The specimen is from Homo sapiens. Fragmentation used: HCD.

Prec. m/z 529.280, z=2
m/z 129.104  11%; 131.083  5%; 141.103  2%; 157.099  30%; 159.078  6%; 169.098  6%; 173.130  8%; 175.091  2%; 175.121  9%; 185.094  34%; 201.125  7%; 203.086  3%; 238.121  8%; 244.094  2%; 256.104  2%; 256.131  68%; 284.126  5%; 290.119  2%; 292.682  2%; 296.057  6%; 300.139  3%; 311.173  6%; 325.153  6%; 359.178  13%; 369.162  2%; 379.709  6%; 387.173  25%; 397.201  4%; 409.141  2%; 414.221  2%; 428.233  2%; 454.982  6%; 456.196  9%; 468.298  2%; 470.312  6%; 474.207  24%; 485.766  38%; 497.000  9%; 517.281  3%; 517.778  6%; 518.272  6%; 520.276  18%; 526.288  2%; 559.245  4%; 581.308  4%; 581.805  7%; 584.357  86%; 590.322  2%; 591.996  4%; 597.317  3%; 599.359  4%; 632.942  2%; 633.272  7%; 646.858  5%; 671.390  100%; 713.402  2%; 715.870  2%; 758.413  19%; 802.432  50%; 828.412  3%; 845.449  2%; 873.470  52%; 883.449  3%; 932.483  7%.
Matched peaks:
175.121	y1
584.357	y5
292.682	y5^2+
671.390	y6
802.432	y7
873.470	y8
485.766	y9^2+
185.094	b2
256.131	b3
387.173	b4
474.207	b5
883.449	b9
428.233	y8-H2O^2+
238.121	b3-H2O
369.162	b4-H2O
456.196	b5-H2O
157.099	a2
359.178	a4
520.276	precursor-H2O^2+
141.103	internal PA-CO
169.098	internal PA
175.091	internal AM-CO
203.086	internal AM
290.119	internal AMS
300.139	internal PAM
Candidate: SPAMSPALQR
Probability: 0.99
Other contenders: none close
Modified residues: none
Elemental formula: C44H76N14O14S
Matched intensity: 75%
Backbone bonds with an ion: 6 of 9
Protein's organism: Homo sapiens
Observed mass: 1056.545 Da
Order not fixed by the main ion series: P6-Q9